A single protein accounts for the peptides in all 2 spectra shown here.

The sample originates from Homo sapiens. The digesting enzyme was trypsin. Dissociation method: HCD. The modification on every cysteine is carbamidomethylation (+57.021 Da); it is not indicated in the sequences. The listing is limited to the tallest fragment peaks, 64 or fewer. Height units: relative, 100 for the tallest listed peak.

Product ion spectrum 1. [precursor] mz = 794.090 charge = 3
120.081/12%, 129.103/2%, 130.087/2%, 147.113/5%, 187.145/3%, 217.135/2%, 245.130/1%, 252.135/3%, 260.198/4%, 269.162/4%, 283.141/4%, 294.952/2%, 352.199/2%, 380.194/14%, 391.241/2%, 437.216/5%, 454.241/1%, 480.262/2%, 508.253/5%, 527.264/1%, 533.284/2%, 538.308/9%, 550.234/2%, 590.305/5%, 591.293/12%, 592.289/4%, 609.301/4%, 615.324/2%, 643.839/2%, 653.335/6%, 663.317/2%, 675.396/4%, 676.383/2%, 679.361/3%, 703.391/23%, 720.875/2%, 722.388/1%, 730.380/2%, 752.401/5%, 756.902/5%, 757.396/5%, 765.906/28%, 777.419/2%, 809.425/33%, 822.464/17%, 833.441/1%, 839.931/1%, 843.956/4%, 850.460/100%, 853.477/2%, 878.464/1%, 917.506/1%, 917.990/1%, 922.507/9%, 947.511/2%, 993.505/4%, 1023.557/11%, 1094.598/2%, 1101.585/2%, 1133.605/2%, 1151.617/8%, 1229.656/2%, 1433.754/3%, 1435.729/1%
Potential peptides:
1. RFTQGLFPPGQGATIGVDFMIK (confidence 99%)
Annotation:
120.08,immonium F
129.10,y1-H2O
130.09,y1-NH3
147.11,y1
217.14,internal-FP-CO
245.13,internal-FP
252.14,internal-PPG
260.20,y2
283.14,internal-PGQ
352.20,b6²⁺
380.19,internal-PPGQ
391.24,y3
437.22,internal-PPGQG
508.25,internal-PPGQGA
533.28,b4
538.31,y4
590.31,b5
615.32,b11²⁺
643.84,b12²⁺
653.34,y5
675.40,a6
679.36,b13²⁺
703.39,b6
720.88,b14-H2O²⁺
752.40,y6
756.90,y15-H2O²⁺
757.40,y15-NH3²⁺
765.91,y15²⁺
777.42,b15-H2O²⁺
809.43,y7
822.46,a7
833.44,b7-NH3
850.46,b7
922.51,y8
947.51,b8
1023.56,y9
1094.60,y10
1101.59,b10
1133.61,y11-H2O
1151.62,y11
1229.66,b11
1433.75,y14

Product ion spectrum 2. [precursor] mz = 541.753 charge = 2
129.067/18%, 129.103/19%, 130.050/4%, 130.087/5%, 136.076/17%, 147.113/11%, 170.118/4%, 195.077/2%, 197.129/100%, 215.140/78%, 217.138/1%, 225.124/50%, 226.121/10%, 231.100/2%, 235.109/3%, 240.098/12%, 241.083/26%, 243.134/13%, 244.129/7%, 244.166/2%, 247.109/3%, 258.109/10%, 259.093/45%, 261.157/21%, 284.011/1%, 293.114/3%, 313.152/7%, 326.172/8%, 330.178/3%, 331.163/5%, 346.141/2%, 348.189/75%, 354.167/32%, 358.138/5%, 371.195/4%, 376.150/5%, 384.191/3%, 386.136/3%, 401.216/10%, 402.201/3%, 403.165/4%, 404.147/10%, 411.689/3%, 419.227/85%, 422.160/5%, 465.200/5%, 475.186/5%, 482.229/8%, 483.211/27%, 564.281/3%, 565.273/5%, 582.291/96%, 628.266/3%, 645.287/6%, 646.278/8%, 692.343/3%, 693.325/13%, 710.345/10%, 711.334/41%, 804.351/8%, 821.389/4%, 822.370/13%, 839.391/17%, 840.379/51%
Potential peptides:
1. EIEQ(deam)YASNK (confidence 95%)
2. EIEQYASNK isolated at M+1 (confidence 5%)
Annotation for the first candidate:
129.10,y1-H2O
130.09,y1-NH3
136.08,immonium Y
147.11,y1
215.14,a2
225.12,b2-H2O
231.10,internal-EQ(deam)-CO
235.11,internal-YA
241.08,internal-EQ(deam)-H2O
243.13,b2
244.13,y2-NH3
259.09,internal-EQ(deam)
261.16,y2
293.11,internal-Q(deam)Y
330.18,y3-H2O
331.16,y3-NH3
348.19,y3
354.17,b3-H2O
401.22,y4-H2O
402.20,y4-NH3
404.15,internal-EQ(deam)Y-H2O
411.69,y7-H2O²⁺
419.23,y4
422.16,internal-EQ(deam)Y
483.21,b4-H2O
564.28,y5-H2O
582.29,y5
646.28,b5-H2O
693.33,y6-H2O
711.33,y6
804.35,b7-H2O
822.37,y7-H2O
840.38,y7

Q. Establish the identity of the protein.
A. Ras-related protein Rab-30 (RAB30, Q15771).

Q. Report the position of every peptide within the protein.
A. RFTQGLFPPGQGATIGVDFMIK (28-49), EIEQYASNK (106-114).

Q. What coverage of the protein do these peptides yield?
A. 31 of 203 residues, which is 15%.